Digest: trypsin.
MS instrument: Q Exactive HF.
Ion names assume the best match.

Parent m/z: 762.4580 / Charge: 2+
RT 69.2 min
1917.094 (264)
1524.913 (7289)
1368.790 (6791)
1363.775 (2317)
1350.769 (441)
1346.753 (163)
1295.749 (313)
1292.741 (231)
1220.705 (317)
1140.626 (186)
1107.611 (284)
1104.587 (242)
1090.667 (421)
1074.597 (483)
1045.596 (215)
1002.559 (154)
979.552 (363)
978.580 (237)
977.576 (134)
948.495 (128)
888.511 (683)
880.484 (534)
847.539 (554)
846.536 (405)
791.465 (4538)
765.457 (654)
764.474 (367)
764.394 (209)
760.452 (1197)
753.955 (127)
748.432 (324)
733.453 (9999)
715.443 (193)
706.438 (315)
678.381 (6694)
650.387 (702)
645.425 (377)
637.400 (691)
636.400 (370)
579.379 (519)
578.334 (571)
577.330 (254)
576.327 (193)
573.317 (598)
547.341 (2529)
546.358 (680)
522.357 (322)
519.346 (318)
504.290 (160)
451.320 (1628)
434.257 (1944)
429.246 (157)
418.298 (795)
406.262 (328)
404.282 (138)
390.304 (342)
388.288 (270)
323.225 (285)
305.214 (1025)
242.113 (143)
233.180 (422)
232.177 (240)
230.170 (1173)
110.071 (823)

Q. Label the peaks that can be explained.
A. {"451.32": "y1 +K[TMTpro]", "522.36": "y2 +A", "579.38": "y3 +G", "636.40": "y4 +G", "733.45": "y5 +P", "846.54": "y6 +I", "977.58": "y7 +M", "1090.67": "y8 +L", "434.26": "b1 +[TMTpro]-E", "547.34": "b2 +L", "678.38": "b3 +M", "791.47": "b4 +I", "888.51": "b5 +P", "1002.56": "b7 +GG", "406.26": "a1", "519.35": "a2", "650.39": "a3", "305.21": "tag ion"}

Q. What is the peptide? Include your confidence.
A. [TMTpro]-ELMIPGGAK[TMTpro]
Conf.: almost certain
Other candidates: none in contention

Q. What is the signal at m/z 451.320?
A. You are looking at y1 at m/z 451.320, which corresponds to the last residue (K), charge 1+.

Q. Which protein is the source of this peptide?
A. Dihydropyrimidinase-related protein 5 (Dpysl5, Q9JHU0), residues 41 to 49.

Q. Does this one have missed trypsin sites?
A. None were missed.

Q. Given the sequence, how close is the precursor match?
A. The error is -1.6 ppm, given a calculated m/z of 762.4592.